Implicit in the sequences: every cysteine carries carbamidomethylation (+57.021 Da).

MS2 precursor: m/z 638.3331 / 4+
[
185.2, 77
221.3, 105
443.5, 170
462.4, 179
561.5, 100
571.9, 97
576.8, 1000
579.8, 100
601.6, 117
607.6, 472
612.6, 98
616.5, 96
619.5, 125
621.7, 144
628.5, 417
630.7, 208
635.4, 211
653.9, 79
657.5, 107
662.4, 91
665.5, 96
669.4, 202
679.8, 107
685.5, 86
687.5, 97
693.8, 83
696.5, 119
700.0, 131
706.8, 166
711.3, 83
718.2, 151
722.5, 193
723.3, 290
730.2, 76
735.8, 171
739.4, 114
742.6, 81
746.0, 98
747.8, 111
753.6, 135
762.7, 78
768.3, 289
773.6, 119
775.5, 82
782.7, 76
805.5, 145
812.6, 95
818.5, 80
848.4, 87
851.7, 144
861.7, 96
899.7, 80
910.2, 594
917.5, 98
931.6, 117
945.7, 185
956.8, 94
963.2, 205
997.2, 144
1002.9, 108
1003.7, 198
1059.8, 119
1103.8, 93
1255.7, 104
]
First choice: FTPSLDAPVETHPPQKPEHPGLR
Posterior probability: 0.99
Chemical formula: C115H176N32O34
Precursor mass error: +0.2 ppm
Explained intensity: 35%
Backbone bonds with an ion: 10 of 22
Neutral mass: 2549.303 Da
Order not shown by the fragments: F1-T2, P3-S4, V9-E10, T11-H12, P13-K16, P17-P20, G21-R23
Peak labels: 805.5 is y7, 1255.7 is y11, 628.5 is y11++, 747.8 is y13++ +TH, 861.7 is y15++ +VE, 910.2 is y16++ +P, 945.7 is y17++ +A, 1002.9 is y18++ +D, 1059.8 is y19++ +L, 706.8 is y19+++, 768.3 is y21+++ +PS, 1103.8 is b20++, 576.8 is b16-H2O+++, 579.8 is b11++ or y10++

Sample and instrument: The sample material stems from Pogona vitticeps. Tissue homogenized in RIPA buffer with protease inhibitors, trypsin digestion, nanoLC C18 60 min gradient, Orbitrap Fusion Lumos positive DDA, HCD with ion-trap MS2, label-free quantification, Mascot search. Protease for the digest: trypsin. For these measurements the instrument was Orbitrap Fusion Lumos. Fragments were measured at unit resolution, so match them within 0.5 m/z.